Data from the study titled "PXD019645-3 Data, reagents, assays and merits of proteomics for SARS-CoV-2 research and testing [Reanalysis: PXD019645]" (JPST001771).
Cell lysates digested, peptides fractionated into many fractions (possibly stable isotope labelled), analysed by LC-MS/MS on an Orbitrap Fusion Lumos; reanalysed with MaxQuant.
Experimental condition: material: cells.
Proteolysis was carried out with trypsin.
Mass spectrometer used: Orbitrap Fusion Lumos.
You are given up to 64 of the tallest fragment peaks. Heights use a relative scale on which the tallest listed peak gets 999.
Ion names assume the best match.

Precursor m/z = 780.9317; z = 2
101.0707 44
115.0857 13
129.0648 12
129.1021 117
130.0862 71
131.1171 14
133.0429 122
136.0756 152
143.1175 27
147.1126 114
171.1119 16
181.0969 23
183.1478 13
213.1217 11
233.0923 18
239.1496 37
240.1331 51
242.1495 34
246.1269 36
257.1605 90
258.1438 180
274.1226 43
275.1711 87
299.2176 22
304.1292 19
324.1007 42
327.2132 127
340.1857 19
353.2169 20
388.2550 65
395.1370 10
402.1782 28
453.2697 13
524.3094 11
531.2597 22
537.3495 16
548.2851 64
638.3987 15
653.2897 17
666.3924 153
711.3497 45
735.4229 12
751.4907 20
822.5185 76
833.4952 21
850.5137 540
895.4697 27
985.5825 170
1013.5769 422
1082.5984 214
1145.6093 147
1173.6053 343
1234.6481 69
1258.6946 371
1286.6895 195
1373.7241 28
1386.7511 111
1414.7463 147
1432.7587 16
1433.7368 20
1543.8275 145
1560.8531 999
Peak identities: 147.1126 y1, 275.1711 y2, 388.2550 y3, 548.2851 y4, 711.3497 y5, 895.4697 y7, 1234.6481 y10, 171.1119 b2, 327.2132 b3, 537.3495 b5, 666.3924 b6, 850.5137 b8, 1013.5769 b9, 1173.6053 b10, 1286.6895 b11, 1414.7463 b12, 129.1021 y1-18, 130.0862 y1-17, 257.1605 y2-18, 258.1438 y2-17, 531.2597 y4-17, 1373.7241 y11-17, 143.1175 a2, 299.2176 a3, 638.3987 a6, 822.5185 a8, 985.5825 a9, 1145.6093 a10, 1258.6946 a11, 1386.7511 a12, 1560.8531 parent, 242.1495 internal-LQ, 246.1269 internal-C(+57.02)L-28, 274.1226 internal-C(+57.02)L, 324.1007 internal-YC(+57.02), 340.1857 internal-PLE, 395.1370 internal-AYC(+57.02), 402.1782 internal-C(+57.02)LQ, 453.2697 internal-PLEL, 524.3094 internal-PLELA, 101.0707 immonium Q, 133.0429 immonium C(cam), 136.0756 immonium Y
Proposed sequence: AVRPLELAYC(+57.02)LQK
Estimated probability: 99%
Lower-ranked matches: none close
Modifications: carbamidomethylation on C10 | Molecular formula: C70H117N19O19S | Calculated mass: 1559.8494 Da | Precursor error: -0.3 ppm | Share of listed intensity explained: 89% | Neutral mass: 1559.849 Da